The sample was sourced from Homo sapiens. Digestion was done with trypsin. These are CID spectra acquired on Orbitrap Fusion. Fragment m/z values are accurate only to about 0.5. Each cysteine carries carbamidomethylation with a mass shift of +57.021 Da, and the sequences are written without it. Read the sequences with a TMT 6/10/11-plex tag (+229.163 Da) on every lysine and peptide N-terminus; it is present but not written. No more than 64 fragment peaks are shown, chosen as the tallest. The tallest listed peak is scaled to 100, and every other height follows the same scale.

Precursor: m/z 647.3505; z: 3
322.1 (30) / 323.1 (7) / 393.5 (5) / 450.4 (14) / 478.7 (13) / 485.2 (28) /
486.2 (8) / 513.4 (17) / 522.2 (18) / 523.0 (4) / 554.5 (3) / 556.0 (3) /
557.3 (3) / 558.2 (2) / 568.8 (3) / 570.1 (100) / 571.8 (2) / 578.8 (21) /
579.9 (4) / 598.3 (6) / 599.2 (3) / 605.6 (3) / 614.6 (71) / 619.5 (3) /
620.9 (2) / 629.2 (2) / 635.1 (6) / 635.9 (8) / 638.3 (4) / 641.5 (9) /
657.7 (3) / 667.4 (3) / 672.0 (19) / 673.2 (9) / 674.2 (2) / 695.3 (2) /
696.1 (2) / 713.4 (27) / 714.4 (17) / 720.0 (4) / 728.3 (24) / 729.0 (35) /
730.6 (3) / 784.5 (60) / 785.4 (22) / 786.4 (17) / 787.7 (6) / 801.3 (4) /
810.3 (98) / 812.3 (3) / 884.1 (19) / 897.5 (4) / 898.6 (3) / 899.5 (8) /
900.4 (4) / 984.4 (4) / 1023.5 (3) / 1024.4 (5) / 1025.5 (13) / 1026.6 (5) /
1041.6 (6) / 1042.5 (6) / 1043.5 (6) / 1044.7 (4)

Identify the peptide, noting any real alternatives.
DNVDLLGSLADLYFR - 99%

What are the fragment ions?
322.1 y2; 485.2 y3; 598.3 y4; 713.4 y5; 784.5 y6; 897.5 y7; 1041.6 y9; 673.2 b4; 899.5 b6; 450.4 b6++; 478.7 b7++; 1043.5 b8; 522.2 b8++; 578.8 b9++; 614.6 b10++; 672.0 b11++; 728.3 b12++; 810.3 b13++; 695.3 y5-H2O; 1023.5 y9-H2O; 1025.5 b8-H2O; 513.4 b8-H2O++; 570.1 b9-H2O++; 641.5 precursor-H2O+++; 486.2 y3 isotope; 599.2 y4 isotope; 674.2 b4 isotope; 785.4 y6 isotope; 900.4 b6 isotope; 1026.6 b8-H2O isotope; 1044.7 b8 isotope

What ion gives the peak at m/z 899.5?
m/z 899.5 is b6: the first 6 residues (DNVDLL), charge 1+.

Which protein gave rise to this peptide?
Anaphase-promoting complex subunit 7 (ANAPC7, Q9UJX3), residues 235 to 249.

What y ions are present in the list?
y2, y3, y4, y5, y6, y7 and y9.